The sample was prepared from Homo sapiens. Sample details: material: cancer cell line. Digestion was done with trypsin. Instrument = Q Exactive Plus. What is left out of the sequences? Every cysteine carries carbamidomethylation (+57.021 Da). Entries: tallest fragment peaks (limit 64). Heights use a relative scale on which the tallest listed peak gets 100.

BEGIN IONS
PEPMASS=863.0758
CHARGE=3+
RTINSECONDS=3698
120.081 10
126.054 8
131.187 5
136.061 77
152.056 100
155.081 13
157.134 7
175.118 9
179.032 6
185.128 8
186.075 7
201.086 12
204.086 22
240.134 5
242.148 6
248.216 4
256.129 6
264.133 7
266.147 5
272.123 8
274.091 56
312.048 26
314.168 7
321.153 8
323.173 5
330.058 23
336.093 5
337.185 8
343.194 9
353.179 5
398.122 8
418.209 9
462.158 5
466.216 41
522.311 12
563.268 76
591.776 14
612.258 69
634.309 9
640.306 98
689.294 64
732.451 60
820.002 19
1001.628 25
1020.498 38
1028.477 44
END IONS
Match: ALEAELQLAAEAPGPPS[Phospho]PMASATER - 0.80; ALEAELQLAAEAPGPPSPMAS[Phospho]ATER - 0.05
Localization is not certain.
Neutral mass: 2586.206 Da
Annotated peaks for the first candidate: int(PG) 155.081 | a2 157.134 | y1 175.118 | b2 185.128 | int(EA) 201.086 | int(LQ) 242.148 | int(AAE) 272.123 | b3 314.168 | y9-H3PO4²⁺ 466.216 | y5 563.268 | y12-H3PO4²⁺ 591.776 | y11²⁺ 612.258 | y6 634.309 | y13-H3PO4²⁺ 640.306 | y13²⁺ 689.294 | y10-H3PO4 1028.477